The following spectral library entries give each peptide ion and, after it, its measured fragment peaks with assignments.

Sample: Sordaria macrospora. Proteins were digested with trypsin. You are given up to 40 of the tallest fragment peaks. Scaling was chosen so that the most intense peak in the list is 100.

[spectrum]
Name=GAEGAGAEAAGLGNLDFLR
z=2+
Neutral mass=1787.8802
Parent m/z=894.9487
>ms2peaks
[129.065,8.4] <b2>,
[175.119,8.9] <y1>,
[257.124,6.9] <int(GAGA)>,
[258.108,9.8] <b3>,
[284.123,7.3],
[297.119,10.9] <b4-H2O>,
[315.129,7.5] <b4>,
[340.161,6.1],
[341.145,10.9],
[354.140,5.8],
[358.172,7.9] <a5>,
[368.156,12.8] <b5-H2O>,
[386.166,11.7] <b5>,
[412.181,7.9],
[425.178,8.6] <b6-H2O>,
[435.271,22.6] <y3>,
[496.213,13.1] <b7-H2O>,
[497.199,5.3],
[514.225,5.9] <b7>,
[550.300,8.9] <y4>,
[568.234,5.3],
[625.255,7.4] <b8-H2O>,
[643.266,5.5] <b8>,
[663.382,5.5] <y5>,
[696.297,8.1] <b9-H2O>,
[714.304,5.1] <b9>,
[777.429,6.2] <y6>,
[785.341,4.6] <b10>,
[834.445,56.9] <y7>,
[947.529,17.0] <y8>,
[1004.550,100.0] <y9>,
[1075.588,73.4] <y10>,
[1146.626,70.0] <y11>,
[1147.611,4.9],
[1257.654,7.2] <y12-H2O>,
[1275.662,64.4] <y12>,
[1346.705,22.2] <y13>,
[1403.721,59.0] <y14>,
[1474.765,6.3] <y15>,
[1531.796,8.7] <y16>
Conf.: 99%

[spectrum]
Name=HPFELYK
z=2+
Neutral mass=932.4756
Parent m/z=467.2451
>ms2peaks
[70.064,6.0] <imm P>,
[83.061,1.3],
[84.081,12.1] <imm K-NH3>,
[86.097,4.0] <imm L/I>,
[93.045,1.3],
[110.071,100.0] <imm H>,
[129.102,18.8] <y1-H2O>,
[130.086,15.8] <y1-NH3>,
[136.076,24.2] <imm Y>,
[138.066,4.6],
[147.113,20.2] <y1>,
[217.133,6.4] <int(PF-CO)>,
[235.118,20.0] <b2>,
[245.128,8.3] <int(PF)>,
[277.118,2.6] <int(FE)>,
[310.176,10.3] <y2>,
[364.176,10.7] <b3-H2O>,
[374.170,20.3] <int(PFE)>,
[390.201,3.9] <y6-NH3 2+>,
[398.715,12.6] <y6 2+>,
[423.260,6.5] <y3>,
[458.239,16.0] <p-H2O 2+>,
[459.260,3.9],
[487.254,13.7] <int(PFEL)>,
[493.217,5.0] <b4-H2O>,
[511.229,5.4] <b4>,
[534.293,1.0] <y4-H2O>,
[552.300,5.0] <y4>,
[578.308,3.0],
[596.321,2.6] <a5>,
[606.303,8.4] <b5-H2O>,
[622.324,3.7],
[624.312,7.4] <b5>,
[650.316,3.1] <int(PFELY)>,
[699.370,9.7] <y5>,
[741.370,3.9],
[759.379,1.3] <a6>,
[769.368,5.3] <b6-H2O>,
[787.371,4.2] <b6>,
[796.420,25.0] <y6>
Conf.: 99%

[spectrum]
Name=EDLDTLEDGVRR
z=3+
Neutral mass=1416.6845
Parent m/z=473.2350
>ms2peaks
[110.071,11.3],
[120.081,10.4],
[129.102,7.8],
[136.076,18.0],
[175.119,38.7] <y1>,
[181.061,7.7],
[185.164,30.1],
[187.144,7.6],
[199.071,10.4],
[217.082,9.2] <a2>,
[225.098,19.5],
[227.065,9.7] <b2-H2O>,
[235.083,7.4],
[245.076,7.0] <b2>,
[253.093,9.7],
[301.671,8.8] <y5 2+>,
[311.145,10.7],
[312.155,8.7],
[366.193,16.0] <y6 2+>,
[400.162,7.0],
[422.734,27.5] <y7 2+>,
[464.753,10.9],
[487.312,53.9] <y4>,
[533.294,14.7],
[545.793,14.8],
[579.325,10.6],
[587.314,22.3] <y10 2+>,
[603.306,15.4],
[644.826,9.2] <y11 2+>,
[707.382,20.1],
[711.348,12.7],
[714.350,8.8] <y6-NH3>,
[782.384,7.0],
[789.419,8.0],
[806.448,33.6],
[953.518,43.1],
[1042.528,47.8] <y9-H2O>,
[1060.535,100.0] <y9>,
[1187.594,30.9],
[1286.661,9.2]
Conf.: 99%